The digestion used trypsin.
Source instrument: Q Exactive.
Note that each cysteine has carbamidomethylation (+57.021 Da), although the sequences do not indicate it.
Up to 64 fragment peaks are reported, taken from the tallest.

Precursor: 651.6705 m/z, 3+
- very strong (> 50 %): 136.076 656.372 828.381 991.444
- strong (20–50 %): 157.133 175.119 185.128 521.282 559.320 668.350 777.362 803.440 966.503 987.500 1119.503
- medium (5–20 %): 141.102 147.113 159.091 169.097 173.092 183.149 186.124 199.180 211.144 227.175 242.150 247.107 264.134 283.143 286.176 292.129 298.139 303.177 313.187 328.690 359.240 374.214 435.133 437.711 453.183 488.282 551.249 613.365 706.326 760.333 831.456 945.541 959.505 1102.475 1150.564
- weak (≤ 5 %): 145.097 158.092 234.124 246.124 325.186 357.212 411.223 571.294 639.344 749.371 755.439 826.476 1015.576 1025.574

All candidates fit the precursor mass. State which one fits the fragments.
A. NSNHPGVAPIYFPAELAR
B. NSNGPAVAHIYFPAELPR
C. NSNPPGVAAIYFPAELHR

NSNHPGVAPIYFPAELAR, listed as A.

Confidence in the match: secure
Explained peaks:
  136.076 imm. Y
  141.102 int AP-CO
  157.133 int LA-CO
  158.092 y1-NH3
  169.097 int AP
  175.119 y1
  183.149 int PI-CO
  185.128 int LA
  211.144 int PI
  298.139 int PAE
  325.186 int PGVA
  328.690 y6(2+)
  359.240 y3
  411.223 int PAEL
  437.711 b9(2+)
  453.183 b4
  488.282 y4
  559.320 y5
  639.344 y6-NH3
  656.372 y6
  706.326 b7
  749.371 a8
  760.333 b8-NH3
  777.362 b8
  803.440 y7
  959.505 a10
  966.503 y8
  987.500 b10
  1150.564 b11